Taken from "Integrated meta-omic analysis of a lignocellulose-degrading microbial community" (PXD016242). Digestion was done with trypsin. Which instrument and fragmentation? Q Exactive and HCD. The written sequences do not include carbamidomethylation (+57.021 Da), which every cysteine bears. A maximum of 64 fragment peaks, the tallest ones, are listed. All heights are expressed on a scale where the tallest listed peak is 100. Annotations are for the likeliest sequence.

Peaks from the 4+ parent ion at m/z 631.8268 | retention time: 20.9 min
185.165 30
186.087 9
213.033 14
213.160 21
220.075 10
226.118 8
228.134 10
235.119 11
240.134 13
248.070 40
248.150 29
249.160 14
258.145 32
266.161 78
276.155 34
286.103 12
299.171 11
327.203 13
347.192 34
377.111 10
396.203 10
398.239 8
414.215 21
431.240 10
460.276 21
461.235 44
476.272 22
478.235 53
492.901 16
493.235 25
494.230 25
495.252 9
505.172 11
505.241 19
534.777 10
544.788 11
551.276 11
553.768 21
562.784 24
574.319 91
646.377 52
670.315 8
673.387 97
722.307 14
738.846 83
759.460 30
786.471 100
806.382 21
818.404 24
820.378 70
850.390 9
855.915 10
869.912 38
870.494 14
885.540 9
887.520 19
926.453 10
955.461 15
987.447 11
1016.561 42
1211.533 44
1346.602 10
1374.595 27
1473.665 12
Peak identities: 276.155 y2 +EK, 347.192 y3 +A, 461.235 y4 +N, 574.319 y5 +L, 673.387 y6 +V, 786.471 y7 +I, 885.540 y8 +V, 266.161 b2 +HK, 495.252 b8^2+, 544.788 b9^2+ +V, 738.846 b13^2+, 492.901 b13^3+, 820.378 b14^2+ +Y, 869.912 b15^2+ +V, 926.453 b16^2+ +I, 258.145 y2-18, 248.150 b2-18, 185.165 int(VI-28), 186.087 int(NA), 213.160 int(VI), 226.118 int(PQ), 228.134 int(LN), 235.119 int(PH), 299.171 int(LNA), 327.203 int(VLN), 398.239 int(VLNA), 493.235 b13^3+ isotope
Best match: HKPQYTPHVDTGDYVIVLNAEK
Confidence: firm
Molecular formula: C114H174N30O35; Precursor mass error: +0.9 ppm; Explained intensity: 56%; Bonds covered: 11 of 21; Source protein: Large ribosomal subunit protein uL13 (rplM, A3DGC5); Protein positions: 41-62; Species: Acetivibrio thermocellus; Precursor neutral mass: 2523.278 Da; Order taken from the database: H1-K2, P3-H8, D10-D13, E21-K22